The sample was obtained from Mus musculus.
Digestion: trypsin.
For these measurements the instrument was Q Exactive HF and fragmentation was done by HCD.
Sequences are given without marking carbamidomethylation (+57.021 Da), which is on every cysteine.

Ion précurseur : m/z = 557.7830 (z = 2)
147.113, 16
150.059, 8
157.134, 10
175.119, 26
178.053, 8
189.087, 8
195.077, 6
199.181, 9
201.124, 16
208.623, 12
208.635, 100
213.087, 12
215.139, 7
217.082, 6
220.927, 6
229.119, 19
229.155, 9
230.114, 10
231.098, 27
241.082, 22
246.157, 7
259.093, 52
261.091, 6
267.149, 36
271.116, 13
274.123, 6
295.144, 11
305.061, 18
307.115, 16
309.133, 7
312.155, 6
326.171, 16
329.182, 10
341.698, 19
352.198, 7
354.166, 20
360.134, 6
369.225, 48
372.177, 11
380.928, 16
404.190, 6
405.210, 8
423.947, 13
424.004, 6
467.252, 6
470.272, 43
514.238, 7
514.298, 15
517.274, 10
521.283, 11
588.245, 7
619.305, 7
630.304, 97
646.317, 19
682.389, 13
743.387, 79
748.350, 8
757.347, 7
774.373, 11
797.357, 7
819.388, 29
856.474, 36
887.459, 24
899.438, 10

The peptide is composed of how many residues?
Peptide length = 9 residues.

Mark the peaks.
630.304,y5
743.387,y6
259.093,b2
369.225,y3
470.272,y4
856.474,y7
231.098,a2
175.119,y1
241.082,b2-H2O
354.166,b3-H2O
372.177,b3
352.198,y3-NH3
467.252,b4-H2O
274.123,int. LC

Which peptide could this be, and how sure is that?
EEILCTPPR (prob. 99%)

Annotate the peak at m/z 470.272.
It is y4 at m/z 470.272: the last 4 residues (TPPR), charge 1+.

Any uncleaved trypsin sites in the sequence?
Zero.

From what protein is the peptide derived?
BC026782 protein (Cfhr2, Q8R0I8), residues 24 to 32.